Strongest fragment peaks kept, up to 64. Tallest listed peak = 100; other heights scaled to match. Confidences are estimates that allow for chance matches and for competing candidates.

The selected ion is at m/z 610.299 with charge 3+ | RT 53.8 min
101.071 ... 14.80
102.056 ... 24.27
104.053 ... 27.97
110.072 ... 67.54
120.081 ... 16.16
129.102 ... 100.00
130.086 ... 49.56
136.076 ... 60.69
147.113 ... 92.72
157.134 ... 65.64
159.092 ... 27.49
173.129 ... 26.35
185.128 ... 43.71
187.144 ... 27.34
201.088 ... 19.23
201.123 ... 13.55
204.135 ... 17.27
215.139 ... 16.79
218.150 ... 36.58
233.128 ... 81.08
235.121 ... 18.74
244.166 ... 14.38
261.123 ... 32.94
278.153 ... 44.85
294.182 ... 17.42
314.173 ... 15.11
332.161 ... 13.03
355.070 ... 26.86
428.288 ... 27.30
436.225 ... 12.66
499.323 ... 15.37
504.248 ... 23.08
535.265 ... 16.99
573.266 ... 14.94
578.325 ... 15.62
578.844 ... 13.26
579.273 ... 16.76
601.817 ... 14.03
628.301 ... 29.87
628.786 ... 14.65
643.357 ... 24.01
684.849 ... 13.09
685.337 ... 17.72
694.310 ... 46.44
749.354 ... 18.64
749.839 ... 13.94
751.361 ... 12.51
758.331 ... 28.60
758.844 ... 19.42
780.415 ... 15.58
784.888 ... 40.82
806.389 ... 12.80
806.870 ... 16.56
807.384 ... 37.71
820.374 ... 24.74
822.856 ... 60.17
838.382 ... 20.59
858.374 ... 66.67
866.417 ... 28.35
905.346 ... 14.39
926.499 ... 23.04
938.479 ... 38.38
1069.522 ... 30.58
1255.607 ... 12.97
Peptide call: PYAELWMGTHPRGDAK, probability 0.99
Molecular formula: C82H121N23O23S
Theoretical neutral mass: 1827.8726 Da
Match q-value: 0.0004
Protein's organism: Mus musculus
Order not shown by the fragments: G8-T9, P11-D14
Ions assigned: {"147.113": "y1", "218.150": "y2", "643.357": "y6", "780.415": "y7", "938.479": "y9", "1069.522": "y10", "535.265": "y10++", "1255.607": "y11", "628.301": "y11++", "684.849": "y12++", "784.888": "y14++", "866.417": "y15++", "261.123": "b2", "332.161": "b3", "129.102": "y1-H2O", "130.086": "y1-NH3", "201.123": "y2-NH3", "233.128": "a2", "201.088": "int(AE)", "235.121": "int(HP)", "314.173": "int(AEL)", "102.056": "E immonium", "104.053": "M immonium", "110.072": "H immonium", "136.076": "Y immonium", "159.092": "W immonium"}

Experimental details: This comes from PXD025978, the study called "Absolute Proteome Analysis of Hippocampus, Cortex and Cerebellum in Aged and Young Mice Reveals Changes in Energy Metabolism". Organism: Mus musculus. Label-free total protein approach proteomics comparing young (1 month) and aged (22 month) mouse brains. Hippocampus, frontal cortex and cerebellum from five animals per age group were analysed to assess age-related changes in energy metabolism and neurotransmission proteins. The sample: strain: C57BL/10J; extract: SDS lysate, MED FASP LysC and trypsin digest. Proteins were digested with trypsin. Fragmentation by HCD; spectra measured on Q Exactive HF.